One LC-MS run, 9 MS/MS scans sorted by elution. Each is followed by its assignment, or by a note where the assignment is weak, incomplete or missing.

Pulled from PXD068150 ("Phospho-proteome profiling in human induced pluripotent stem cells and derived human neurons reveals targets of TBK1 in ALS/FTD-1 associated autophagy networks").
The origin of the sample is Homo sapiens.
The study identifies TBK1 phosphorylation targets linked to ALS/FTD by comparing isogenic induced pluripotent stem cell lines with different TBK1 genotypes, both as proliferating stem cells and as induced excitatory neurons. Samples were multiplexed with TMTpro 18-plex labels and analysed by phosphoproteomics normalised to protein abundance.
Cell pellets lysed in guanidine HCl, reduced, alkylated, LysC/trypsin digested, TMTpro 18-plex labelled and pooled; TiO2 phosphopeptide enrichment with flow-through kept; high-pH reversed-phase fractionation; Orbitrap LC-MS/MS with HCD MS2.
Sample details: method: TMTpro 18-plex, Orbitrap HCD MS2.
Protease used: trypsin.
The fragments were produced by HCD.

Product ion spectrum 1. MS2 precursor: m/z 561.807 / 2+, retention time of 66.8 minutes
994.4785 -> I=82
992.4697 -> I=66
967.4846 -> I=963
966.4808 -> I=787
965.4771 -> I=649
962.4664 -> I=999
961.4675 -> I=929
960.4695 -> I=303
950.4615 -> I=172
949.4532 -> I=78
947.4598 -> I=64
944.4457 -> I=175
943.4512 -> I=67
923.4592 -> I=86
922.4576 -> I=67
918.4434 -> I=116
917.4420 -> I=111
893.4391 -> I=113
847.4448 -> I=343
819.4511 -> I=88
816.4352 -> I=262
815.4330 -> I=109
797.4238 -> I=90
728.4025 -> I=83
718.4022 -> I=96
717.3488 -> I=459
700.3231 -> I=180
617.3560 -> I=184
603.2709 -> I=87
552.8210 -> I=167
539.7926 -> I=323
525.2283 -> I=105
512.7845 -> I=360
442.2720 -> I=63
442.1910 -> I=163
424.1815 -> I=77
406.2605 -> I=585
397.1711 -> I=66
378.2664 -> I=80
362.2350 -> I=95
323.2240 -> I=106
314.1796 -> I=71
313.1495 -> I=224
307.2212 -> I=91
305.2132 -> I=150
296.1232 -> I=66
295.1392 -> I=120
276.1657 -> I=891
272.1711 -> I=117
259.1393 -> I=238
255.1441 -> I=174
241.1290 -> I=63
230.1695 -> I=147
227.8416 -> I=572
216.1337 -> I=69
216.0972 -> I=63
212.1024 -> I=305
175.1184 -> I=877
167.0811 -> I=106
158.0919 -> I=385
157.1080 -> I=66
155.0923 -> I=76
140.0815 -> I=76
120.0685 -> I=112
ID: (tmtpro)-TPNTETR [99%]
Mods: a TMTpro tag on the N-terminus; Theoretical neutral mass: 1121.6001 Da; Intensity explained: 35%; Protein match: Cytoskeleton-associated protein 2 (CKAP2, Q8WWK9)
Fragment matches: y1-H2O 157.11, y1-NH3 158.09, y1 175.12, y2-NH3 259.14, y2 276.17, int PNT-H2O 295.14, whole tag 305.21, int PNT 313.15, a1 378.27, b1 406.26, int PNTE 442.19, y5-NH3 603.27, b3 617.36, y6-NH3 700.32, y6 717.35, b4 718.40, a5 819.45, b5 847.44

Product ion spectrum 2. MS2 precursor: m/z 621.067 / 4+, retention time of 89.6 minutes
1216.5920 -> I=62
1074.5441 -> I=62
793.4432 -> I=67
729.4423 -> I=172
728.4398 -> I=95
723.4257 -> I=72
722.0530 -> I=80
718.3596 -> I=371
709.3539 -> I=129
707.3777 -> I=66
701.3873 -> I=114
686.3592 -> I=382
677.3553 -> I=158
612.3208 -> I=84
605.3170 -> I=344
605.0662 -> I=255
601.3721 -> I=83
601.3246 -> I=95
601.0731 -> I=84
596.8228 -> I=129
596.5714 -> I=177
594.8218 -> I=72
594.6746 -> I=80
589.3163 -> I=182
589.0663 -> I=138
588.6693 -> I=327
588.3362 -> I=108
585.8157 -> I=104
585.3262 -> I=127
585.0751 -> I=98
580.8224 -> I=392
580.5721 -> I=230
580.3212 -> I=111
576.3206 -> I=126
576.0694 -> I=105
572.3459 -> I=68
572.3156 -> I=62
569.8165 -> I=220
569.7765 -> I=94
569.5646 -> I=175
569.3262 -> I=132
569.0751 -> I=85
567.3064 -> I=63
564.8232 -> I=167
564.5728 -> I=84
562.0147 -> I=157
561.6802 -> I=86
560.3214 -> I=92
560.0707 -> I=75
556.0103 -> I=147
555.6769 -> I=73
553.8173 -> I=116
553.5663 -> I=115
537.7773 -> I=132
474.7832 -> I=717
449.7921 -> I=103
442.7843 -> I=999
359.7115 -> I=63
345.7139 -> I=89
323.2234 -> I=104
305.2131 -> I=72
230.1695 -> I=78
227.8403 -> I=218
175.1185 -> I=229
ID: (tmtpro)-RQEM(ox)ESGITT(ph)PPK(tmtpro)M(ox)R [80%]; alternatively (tmtpro)-RQEM(ox)ESGIT(ph)TPPK(tmtpro)M(ox)R [10%]
Protein match: Neurofibromin (NF1, P21359)
Fragment matches (top candidate): y1 175.12, whole tag 305.21, b3^2+ 359.71, y5-CH4SO^2+ 442.78, y5^2+ 474.78, b7^2+ 569.78, b2-NH3 572.35, precursor-H3PO4^4+ 596.57, precursor-H3PO4^4+ iso1 596.82, precursor-CH4SO^4+ 605.07, precursor-CH4SO^4+ iso1 605.32, b3-NH3 701.39, b10-H3PO4^2+ 718.36, b7-CH4SO 1074.54

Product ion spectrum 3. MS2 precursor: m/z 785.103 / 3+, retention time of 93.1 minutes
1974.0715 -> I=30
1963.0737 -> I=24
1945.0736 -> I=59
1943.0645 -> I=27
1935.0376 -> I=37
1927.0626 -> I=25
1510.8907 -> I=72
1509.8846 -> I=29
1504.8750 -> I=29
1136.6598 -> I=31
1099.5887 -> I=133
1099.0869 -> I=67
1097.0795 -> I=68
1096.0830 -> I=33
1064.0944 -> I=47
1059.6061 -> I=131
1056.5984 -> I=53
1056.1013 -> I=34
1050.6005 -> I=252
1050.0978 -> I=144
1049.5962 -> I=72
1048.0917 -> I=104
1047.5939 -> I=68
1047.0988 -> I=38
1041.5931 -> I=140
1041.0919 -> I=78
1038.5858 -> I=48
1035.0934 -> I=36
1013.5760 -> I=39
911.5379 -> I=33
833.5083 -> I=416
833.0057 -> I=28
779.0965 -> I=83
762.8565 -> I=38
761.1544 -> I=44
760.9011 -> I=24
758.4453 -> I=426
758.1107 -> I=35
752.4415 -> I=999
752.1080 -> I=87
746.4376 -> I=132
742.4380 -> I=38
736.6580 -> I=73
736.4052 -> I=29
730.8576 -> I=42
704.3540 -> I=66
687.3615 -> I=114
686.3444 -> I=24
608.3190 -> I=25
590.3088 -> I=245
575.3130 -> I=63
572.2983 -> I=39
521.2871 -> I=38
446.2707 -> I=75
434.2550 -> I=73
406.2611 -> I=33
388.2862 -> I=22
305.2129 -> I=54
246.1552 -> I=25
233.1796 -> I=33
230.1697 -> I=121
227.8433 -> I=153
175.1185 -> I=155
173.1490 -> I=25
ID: (tmtpro)-ESS(ph)PK(tmtpro)K(tmtpro)EETVAR [99%]
Mods: a TMTpro tag on the N-terminus, phosphorylation on S3, a TMTpro tag on K5 and a TMTpro tag on K6; Theoretical neutral mass: 2352.2872 Da; Intensity explained: 43%; Protein match: Male-specific lethal 1 homolog (MSL1, Q68DK7)
Fragment matches: y1 175.12, y2 246.16, whole tag 305.21, a1 406.26, b1 434.26, y4 446.27, b2 521.29, y5 575.31, b3-H3PO4 590.31, y6-H2O 686.34, b4-H3PO4 687.36, y6 704.35, precursor-H3PO4^3+ 752.44, precursor-H2O^3+ 779.10, y9^2+ 833.51, y11-H3PO4^2+ 911.54, y7 1136.66

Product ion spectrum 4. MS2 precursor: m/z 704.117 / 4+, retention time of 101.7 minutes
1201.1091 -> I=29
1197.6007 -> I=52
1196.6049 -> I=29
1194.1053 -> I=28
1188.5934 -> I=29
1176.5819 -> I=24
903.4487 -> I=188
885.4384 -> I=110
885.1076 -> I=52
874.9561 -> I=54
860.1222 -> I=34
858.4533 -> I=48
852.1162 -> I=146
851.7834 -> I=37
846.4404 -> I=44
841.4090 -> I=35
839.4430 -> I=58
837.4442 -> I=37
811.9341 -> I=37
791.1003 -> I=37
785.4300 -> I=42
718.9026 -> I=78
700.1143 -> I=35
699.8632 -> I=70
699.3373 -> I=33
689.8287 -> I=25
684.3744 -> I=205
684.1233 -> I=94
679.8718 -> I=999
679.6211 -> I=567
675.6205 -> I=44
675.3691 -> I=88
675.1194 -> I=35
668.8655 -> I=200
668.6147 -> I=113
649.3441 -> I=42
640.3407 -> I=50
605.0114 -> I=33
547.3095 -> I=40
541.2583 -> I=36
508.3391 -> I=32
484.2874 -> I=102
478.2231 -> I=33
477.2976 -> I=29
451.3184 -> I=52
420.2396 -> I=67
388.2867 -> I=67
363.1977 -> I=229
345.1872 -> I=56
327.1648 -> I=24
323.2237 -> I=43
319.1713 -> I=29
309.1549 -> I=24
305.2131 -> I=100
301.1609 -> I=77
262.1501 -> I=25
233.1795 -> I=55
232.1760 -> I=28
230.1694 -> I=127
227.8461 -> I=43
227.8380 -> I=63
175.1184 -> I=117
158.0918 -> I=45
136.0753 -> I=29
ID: (tmtpro)-DK(tmtpro)DGS(ph)ADTK(tmtpro)PTQVDTSR [99%]
Mods: a TMTpro tag on the N-terminus, a TMTpro tag on K2, phosphorylation on S5 and a TMTpro tag on K9; Theoretical neutral mass: 2812.4426 Da; Intensity explained: 59%; Protein match: Leucine-rich repeat neuronal protein 1 (LRRN1, Q6UXK5)
Fragment matches: y1-NH3 158.09, y1 175.12, y2 262.15, whole tag 305.21, int PTQ-H2O 309.15, int PTQ 327.16, y3-H2O 345.19, y3 363.20, b1 420.24, y4 478.22, b3^2+ 484.29, int PTQVD 541.26, b5-H3PO4^2+ 547.31, b7-H3PO4^2+ 640.34, precursor-H3PO4^4+ 679.62, precursor-H3PO4^4+ iso1 679.87, precursor-NH3^4+ 699.86, precursor-NH3^4+ iso1 700.11, y10^2+ 718.90, y12^2+ 811.93, y13-H3PO4^2+ 846.44, y14-H3PO4^2+ 874.96, y8-H2O 885.44, y8 903.45, y16-H2O^2+ 1188.59, y16^2+ 1197.60

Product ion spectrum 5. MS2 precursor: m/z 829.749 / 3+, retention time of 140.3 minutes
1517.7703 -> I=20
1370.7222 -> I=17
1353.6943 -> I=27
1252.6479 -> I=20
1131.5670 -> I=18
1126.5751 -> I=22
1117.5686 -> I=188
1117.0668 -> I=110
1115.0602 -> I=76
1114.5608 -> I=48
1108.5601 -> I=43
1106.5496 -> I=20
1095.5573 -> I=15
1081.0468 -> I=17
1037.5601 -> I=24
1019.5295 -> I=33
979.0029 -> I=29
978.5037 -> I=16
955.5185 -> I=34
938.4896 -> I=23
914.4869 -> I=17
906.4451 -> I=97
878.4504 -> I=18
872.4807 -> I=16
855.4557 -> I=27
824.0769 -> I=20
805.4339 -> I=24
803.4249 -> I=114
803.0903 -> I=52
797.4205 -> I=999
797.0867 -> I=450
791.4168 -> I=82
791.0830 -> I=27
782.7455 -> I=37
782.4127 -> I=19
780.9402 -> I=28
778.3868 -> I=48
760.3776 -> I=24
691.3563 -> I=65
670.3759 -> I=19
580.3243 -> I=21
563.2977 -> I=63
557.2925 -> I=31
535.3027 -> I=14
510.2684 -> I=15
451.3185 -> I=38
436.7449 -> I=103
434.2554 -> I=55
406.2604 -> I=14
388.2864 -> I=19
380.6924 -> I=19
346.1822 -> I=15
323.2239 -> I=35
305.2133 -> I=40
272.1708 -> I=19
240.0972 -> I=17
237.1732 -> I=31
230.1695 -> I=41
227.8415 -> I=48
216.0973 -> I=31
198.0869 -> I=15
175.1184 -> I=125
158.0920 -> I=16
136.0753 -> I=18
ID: (tmtpro)-EEQSQITSQVT(ph)GQIGWRR [65%]; alternatively (tmtpro)-EEQSQITS(ph)QVTGQIGWRR [20%]; alternatively (tmtpro)-EEQSQIT(ph)SQVTGQIGWRR [10%]
Protein match: AP-2 complex subunit mu (AP2M1, Q96CW1)
Fragment matches (top candidate): y1-NH3 158.09, y1 175.12, whole tag 305.21, a1 406.26, b1 434.26, y7^2+ 436.74, a2 535.30, y4-NH3 557.29, b2 563.30, y5-NH3 670.38, b3 691.36, b4-H2O 760.38, b4 778.39, precursor-H3PO4^3+ 797.09, precursor-H3PO4^3+ iso1 797.42, precursor-NH3^3+ 824.08, y7-NH3 855.46, y7 872.48, a5 878.45, b5 906.45, y8-H3PO4 955.52, y17-H3PO4^2+ 978.50, y17-H3PO4^2+ iso1 979.00, b6 1019.53, y12-H3PO4 1370.72, b11-H3PO4 1517.77

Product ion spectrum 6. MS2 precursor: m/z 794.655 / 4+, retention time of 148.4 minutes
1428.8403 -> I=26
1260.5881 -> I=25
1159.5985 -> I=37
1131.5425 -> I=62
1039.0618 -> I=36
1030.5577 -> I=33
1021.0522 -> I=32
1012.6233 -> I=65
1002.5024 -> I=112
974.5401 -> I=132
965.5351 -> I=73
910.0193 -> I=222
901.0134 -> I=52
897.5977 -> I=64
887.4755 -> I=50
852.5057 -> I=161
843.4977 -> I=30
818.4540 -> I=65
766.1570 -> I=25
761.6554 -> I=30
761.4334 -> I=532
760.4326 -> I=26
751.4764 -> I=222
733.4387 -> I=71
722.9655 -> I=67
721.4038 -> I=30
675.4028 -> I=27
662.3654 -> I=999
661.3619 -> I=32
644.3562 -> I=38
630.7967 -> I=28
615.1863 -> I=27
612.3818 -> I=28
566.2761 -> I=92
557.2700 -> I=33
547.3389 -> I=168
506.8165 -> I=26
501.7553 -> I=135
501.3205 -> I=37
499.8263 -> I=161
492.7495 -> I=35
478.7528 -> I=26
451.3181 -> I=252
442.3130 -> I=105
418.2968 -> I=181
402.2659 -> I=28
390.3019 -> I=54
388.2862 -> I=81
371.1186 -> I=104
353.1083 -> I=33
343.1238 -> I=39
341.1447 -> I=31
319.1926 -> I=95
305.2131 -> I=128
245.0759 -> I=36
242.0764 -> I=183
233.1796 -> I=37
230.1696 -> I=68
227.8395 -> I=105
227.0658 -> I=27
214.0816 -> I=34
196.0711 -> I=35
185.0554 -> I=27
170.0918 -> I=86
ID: (tmtpro)-DLTSLETTSEM(ox)EAGS(ph)PENK(tmtpro)K(tmtpro) [85%]
Mods: a TMTpro tag on the N-terminus, oxidation on M11, phosphorylation on S15, a TMTpro tag on K19 and a TMTpro tag on K20; Theoretical neutral mass: 3174.5825 Da; Intensity explained: 10%; Protein match: Terminal uridylyltransferase 7 (TUT7, Q5VYS8)
Fragment matches: whole tag 305.21, y2^2+ 442.31, y1 451.32, y5^2+ 612.38, y7-H3PO4^2+ 675.40, b4 721.40

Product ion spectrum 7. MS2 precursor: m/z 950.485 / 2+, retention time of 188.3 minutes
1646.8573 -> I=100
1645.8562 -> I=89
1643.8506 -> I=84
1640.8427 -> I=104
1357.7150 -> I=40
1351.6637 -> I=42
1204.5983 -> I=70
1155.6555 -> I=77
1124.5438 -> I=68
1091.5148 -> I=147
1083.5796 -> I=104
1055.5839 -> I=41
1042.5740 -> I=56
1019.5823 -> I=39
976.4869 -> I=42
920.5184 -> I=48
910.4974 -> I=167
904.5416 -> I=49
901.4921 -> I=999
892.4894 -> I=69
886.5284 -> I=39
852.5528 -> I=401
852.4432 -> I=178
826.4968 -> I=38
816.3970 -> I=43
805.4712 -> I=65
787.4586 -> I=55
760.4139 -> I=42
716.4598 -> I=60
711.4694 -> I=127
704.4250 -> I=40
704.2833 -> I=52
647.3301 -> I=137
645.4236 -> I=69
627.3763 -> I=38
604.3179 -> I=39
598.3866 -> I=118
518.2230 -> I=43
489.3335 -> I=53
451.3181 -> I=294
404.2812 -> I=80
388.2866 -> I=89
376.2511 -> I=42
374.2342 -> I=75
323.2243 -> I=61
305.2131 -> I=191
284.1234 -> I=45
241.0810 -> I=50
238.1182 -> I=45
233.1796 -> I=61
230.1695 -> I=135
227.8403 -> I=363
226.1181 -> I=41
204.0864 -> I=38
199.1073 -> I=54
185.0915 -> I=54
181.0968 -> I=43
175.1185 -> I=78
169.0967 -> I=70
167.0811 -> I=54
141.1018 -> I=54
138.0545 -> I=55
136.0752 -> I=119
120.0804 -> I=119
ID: (tmtpro)-S(ph)ASDLSEDLFK(tmtpro) [95%]
Mods: a TMTpro tag on the N-terminus, phosphorylation on S1 and a TMTpro tag on K11; Theoretical neutral mass: 1898.9524 Da; Intensity explained: 40%; Protein match: RNA polymerase-associated protein RTF1 homolog (RTF1, Q92541)
Fragment matches: Imm-F 120.08, whole tag 305.21, y1 451.32, y2 598.39, b4-H3PO4 647.33, y3 711.47, b5-H3PO4 760.41, y4 826.50, precursor-H3PO4^2+ 901.49, b7-H3PO4 976.49, y6 1042.57, b8-H3PO4 1091.51, y7 1155.66, b9-H3PO4 1204.60, b10-H3PO4 1351.66, y9 1357.72

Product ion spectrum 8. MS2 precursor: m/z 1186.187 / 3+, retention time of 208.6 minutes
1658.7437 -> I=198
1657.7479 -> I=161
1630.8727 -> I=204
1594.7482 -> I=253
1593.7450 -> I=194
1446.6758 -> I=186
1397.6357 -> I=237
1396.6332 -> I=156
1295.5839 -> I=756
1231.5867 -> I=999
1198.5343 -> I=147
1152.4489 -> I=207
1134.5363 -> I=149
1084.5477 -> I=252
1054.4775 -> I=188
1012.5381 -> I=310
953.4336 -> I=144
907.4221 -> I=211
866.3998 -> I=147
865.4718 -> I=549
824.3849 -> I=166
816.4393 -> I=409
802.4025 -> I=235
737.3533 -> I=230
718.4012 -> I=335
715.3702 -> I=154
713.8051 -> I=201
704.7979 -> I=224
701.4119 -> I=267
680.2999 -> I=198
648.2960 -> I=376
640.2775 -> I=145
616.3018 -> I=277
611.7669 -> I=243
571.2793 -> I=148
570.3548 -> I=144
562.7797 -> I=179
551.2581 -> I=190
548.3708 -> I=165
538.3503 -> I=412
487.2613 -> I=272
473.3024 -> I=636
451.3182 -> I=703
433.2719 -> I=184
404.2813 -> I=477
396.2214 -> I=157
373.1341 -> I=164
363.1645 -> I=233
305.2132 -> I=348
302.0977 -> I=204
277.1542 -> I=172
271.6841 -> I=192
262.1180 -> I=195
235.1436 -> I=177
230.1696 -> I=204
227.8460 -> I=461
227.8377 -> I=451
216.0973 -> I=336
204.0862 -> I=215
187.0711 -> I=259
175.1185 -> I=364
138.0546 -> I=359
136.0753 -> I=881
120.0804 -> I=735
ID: (tmtpro)-VS(ph)PS(ph)STEADGELYVFNTPSGTSSVETQM(ox)R [65%]; alternatively (tmtpro)-VS(ph)PSS(ph)TEADGELYVFNTPSGTSSVETQM(ox)R [30%]; alternatively (tmtpro)-VS(ph)PSST(ph)EADGELYVFNTPSGTSSVETQM(ox)R [5%]
Protein match: GRB2-associated-binding protein 1 (GAB1, Q13480)
Fragment matches (top candidate): Imm-F 120.08, Imm-Y 136.08, y1 175.12, int DGE 302.10, whole tag 305.21, int FNT 363.16, int EADG 373.13, b1 404.28, b2-H3PO4 473.30, y4-CH4SO 487.26, y4 551.26, b3-H3PO4 570.35, b2 571.28, y5-CH4SO 616.30, y12^2+ 648.30, y5 680.30, y6-CH4SO 715.37, b4-H3PO4 737.35, y7-CH4SO 802.40, b5-H3PO4 824.38, y7 866.40, y8 953.43, y9 1054.48, y11-CH4SO 1134.54, b7 1152.45, y11 1198.53, y12-CH4SO 1231.59, y12 1295.58, y13 1396.63, y13 iso1 1397.64, y14-CH4SO 1446.68, y15-CH4SO 1593.75, y15-CH4SO iso1 1594.75, y15 1657.75, y15 iso1 1658.74

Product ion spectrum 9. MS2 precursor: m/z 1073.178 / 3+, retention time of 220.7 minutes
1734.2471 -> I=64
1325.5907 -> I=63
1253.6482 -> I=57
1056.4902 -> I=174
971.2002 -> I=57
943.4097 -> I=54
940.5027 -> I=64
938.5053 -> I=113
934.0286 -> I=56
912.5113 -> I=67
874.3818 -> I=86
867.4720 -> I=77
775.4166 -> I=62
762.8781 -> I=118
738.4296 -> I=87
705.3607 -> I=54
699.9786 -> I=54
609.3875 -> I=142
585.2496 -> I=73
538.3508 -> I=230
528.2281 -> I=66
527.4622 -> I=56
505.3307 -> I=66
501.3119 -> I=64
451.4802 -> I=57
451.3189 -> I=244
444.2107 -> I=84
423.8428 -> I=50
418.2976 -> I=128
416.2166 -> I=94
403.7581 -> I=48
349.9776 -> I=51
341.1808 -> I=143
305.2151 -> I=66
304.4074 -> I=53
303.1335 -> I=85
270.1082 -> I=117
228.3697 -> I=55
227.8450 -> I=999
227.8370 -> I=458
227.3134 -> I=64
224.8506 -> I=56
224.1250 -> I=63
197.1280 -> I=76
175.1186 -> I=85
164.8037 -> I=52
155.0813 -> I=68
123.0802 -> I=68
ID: (tmtpro)-LSS(ph)SDS(ph)IGPDVTDILSDIAEEASK(tmtpro) [50%]; alternatively (tmtpro)-LSSS(ph)DS(ph)IGPDVTDILSDIAEEASK(tmtpro) [40%]
Protein match: Mediator of RNA polymerase II transcription subunit 1 (MED1, Q15648)
Fragment matches (top candidate): int GPD 270.11, whole tag 305.22, b1 418.30, y1 451.32, b2 505.33, int PDVTD 528.23, y2 538.35, y3 609.39, y4 738.43, y5 867.47, b5 874.38, y6 938.51, b6-H3PO4 943.41, b7-H3PO4 1056.49, y9 1253.65, b10-H3PO4 1325.59